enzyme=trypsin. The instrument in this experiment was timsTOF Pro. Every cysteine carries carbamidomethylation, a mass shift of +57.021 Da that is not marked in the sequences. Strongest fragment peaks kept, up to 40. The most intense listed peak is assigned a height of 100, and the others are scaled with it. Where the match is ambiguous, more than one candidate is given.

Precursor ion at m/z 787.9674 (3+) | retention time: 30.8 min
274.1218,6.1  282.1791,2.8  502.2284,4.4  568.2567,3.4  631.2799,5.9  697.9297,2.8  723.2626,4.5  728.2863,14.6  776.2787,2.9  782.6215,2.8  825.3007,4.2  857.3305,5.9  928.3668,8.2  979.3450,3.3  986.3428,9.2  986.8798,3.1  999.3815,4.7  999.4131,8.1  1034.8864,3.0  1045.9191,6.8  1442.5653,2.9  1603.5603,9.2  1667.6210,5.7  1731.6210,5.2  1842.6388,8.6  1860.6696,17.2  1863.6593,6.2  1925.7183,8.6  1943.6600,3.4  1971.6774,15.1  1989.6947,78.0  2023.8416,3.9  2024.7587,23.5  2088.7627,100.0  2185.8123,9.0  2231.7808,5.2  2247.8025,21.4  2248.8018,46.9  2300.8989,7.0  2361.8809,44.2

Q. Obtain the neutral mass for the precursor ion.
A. 2360.880 Da, the result of (m/z minus 1.00728) times 3.

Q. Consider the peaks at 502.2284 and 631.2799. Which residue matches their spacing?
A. A residue mass of 129.0426, that of glutamate (E), matches the observed gap of 129.0515.

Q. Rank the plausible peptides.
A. LCVEEQCHCM(+15.99)AAECCNFK [99%]

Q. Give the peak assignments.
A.
ion	m/z
y4	568.2567
y5 +C	728.2863
y6 +E	857.3305
y7 +A	928.3668
y8 +A	999.4131
y12	1603.5603
y13 +Q	1731.6210
y14 +E	1860.6696
y15 +E	1989.6947
y16 +V	2088.7627
y17 +C	2248.8018
b2 +LC	274.1218
b4 +VE	502.2284
b5 +E	631.2799
y13-CH4SO	1667.6210
y14-H2O	1842.6388
y15-CH4SO	1925.7183
y15-H2O	1971.6774
y15-H2O(2+)	986.3428
y17-NH3	2231.7808
parent	2361.8809